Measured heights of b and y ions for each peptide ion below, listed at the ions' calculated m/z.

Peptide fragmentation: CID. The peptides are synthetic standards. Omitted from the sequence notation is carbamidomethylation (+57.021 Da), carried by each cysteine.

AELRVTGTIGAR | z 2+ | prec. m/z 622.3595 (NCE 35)
175.119	1	y1
201.087	1	b2
246.156	1	y2
303.178	1	y3
314.171	1	b3
338.193	1	y7^2+
364.208	1	b7^2+
414.732	1	b8^2+
416.262	1	y4
470.272	2	b4
471.274	1	b9^2+
499.785	1	b10^2+
517.309	1	y5
522.320	100	y10^2+
535.304	1	b11^2+
569.341	1	b5
574.331	3	y6
586.841	1	y11^2+
670.388	1	b6
675.378	7	y7
727.410	1	b7
774.447	8	y8
828.457	2	b8
930.548	1	y9
941.541	3	b9
998.563	2	b10
1043.632	1	y10
1069.600	3	b11

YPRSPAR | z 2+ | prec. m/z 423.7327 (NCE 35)
175.119	73	y1
246.156	4	y2
261.123	6	b2
293.675	36	y5^2+
301.158	4	b5^2+
336.677	6	b6^2+
342.201	36	y6^2+
343.209	18	y3
417.224	51	b3
430.241	53	y4
504.257	13	b4
586.342	7	y5
601.309	4	b5
672.346	100	b6
683.395	1	y6

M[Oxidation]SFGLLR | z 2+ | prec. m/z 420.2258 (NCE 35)
175.119	31	y1
235.075	51	b2
288.203	49	y2
303.192	4	y5^2+
382.143	45	b3
401.287	12	y3
439.165	6	b4
458.309	100	y4
552.249	12	b5
605.377	95	y5
665.333	10	b6
692.409	19	y6

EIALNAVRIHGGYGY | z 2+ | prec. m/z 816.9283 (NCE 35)
239.103	1	y2
243.134	1	b2
314.171	5	b3
402.166	6	y3
427.255	1	b4
434.256	1	b8^2+
459.187	2	y4
490.798	1	b9^2+
511.264	1	y9^2+
516.209	17	y5
541.298	3	b5
546.783	1	y10^2+
559.327	9	b10^2+
587.838	13	b11^2+
603.804	8	y11^2+
612.335	3	b6
616.349	19	b12^2+
653.268	46	y6
660.346	19	y12^2+
695.865	41	y13^2+
697.881	78	b13^2+
711.404	5	b7
726.391	56	b14^2+
752.407	15	y14^2+
766.352	19	y7
867.505	26	b8
922.453	49	y8
980.589	57	b9
1021.521	31	y9
1092.558	25	y10
1117.648	100	b10
1174.669	11	b11
1206.601	35	y11
1231.691	4	b12
1319.686	7	y12
1390.723	7	y13
1451.775	1	b14

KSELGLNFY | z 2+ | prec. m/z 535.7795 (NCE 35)
182.081	31	y1
216.134	1	b2
229.634	1	b4^2+
329.150	30	y2
345.177	7	b3
371.708	2	b7^2+
443.193	33	y3
445.243	34	b8^2+
458.261	21	b4
515.282	5	b5
556.277	2	y4
613.298	12	y5
628.366	69	b6
726.382	10	y6
742.409	47	b7
855.425	1	y7
889.478	100	b8
942.457	1	y8

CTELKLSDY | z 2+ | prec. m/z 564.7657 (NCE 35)
182.081	21	y1
262.086	16	b2
297.108	15	y2
313.163	1	y5^2+
373.199	10	b6^2+
384.140	64	y3
391.128	15	b3
434.227	4	y7^2+
474.229	100	b8^2+
497.224	24	y4
504.212	16	b4
625.319	27	y5
632.307	6	b5
738.403	23	y6
745.391	13	b6
832.423	22	b7
867.446	43	y7
947.450	41	b8
968.494	3	y8

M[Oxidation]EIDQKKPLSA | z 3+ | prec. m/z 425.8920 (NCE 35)
177.087	3	y2
258.163	1	y5^2+
277.085	9	b2
290.171	1	y3
322.211	1	y6^2+
381.179	8	b6^2+
386.240	100	y7^2+
387.224	31	y4
390.169	12	b3
443.753	15	y8^2+
445.226	1	b7^2+
493.752	1	b8^2+
500.295	35	y9^2+
505.196	63	b4
515.319	4	y5
550.294	3	b9^2+
564.817	14	y10^2+
593.810	5	b10^2+
633.255	1	b5
643.414	1	y6
761.350	1	b6
771.472	1	y7
886.499	1	y8

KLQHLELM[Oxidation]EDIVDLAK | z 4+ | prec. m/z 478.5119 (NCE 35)
147.113	1	y1
166.121	1	y3^2+
218.150	1	y2
223.634	1	y4^2+
242.186	1	b2
250.482	1	b6^3+
254.156	1	b4^2+
273.168	10	y5^2+
288.176	1	b7^3+
310.698	1	b5^2+
329.710	8	y6^2+
331.234	3	y3
337.188	2	b8^3+
370.245	1	b3
375.219	1	b6^2+
380.202	9	b9^3+
387.224	2	y7^2+
418.545	54	b10^3+
431.761	3	b7^2+
446.261	28	y4
451.745	2	y8^2+
456.239	33	b11^3+
489.262	2	b12^3+
505.279	14	b8^2+
507.304	1	b4
514.601	1	y13^3+
525.263	1	y9^2+
527.604	1	b13^3+
545.329	66	y5
557.287	1	y14^3+
565.299	2	b14^3+
569.800	6	b9^2+
581.805	1	y10^2+
588.978	1	b15^3+
620.388	1	b5
627.313	100	b10^2+
646.326	1	y11^2+
658.413	16	y6
683.855	42	b11^2+
733.390	1	b12^2+
749.430	1	b6
771.398	1	y13^2+
773.440	2	y7
790.903	1	b13^2+
835.427	1	y14^2+
847.445	1	b14^2+
862.515	1	b7
902.483	1	y8

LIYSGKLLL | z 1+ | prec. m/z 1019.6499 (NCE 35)
358.270	1	y3
390.239	1	b3
477.271	3	b4
486.365	2	y4
534.292	4	b5
543.386	1	y5
630.419	5	y6
662.387	54	b6
775.471	72	b7
793.482	8	y7
888.555	100	b8
906.566	3	y8

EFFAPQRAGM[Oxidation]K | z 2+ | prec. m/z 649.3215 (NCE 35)
277.118	13	b2
294.148	1	y2
351.170	3	y3
402.213	17	y7^2+
422.207	4	y4
424.187	17	b3
437.732	10	y8^2+
438.722	1	b7^2+
474.240	1	b8^2+
495.224	7	b4
502.751	1	b9^2+
511.266	27	y9^2+
576.269	1	b10^2+
578.308	6	y5
584.800	29	y10^2+
592.277	1	b5
706.366	3	y6
720.335	1	b6
803.419	100	y7
874.456	21	y8
876.436	6	b7
947.473	5	b8
1004.495	4	b9
1021.525	10	y9
1151.530	8	b10
1168.593	1	y10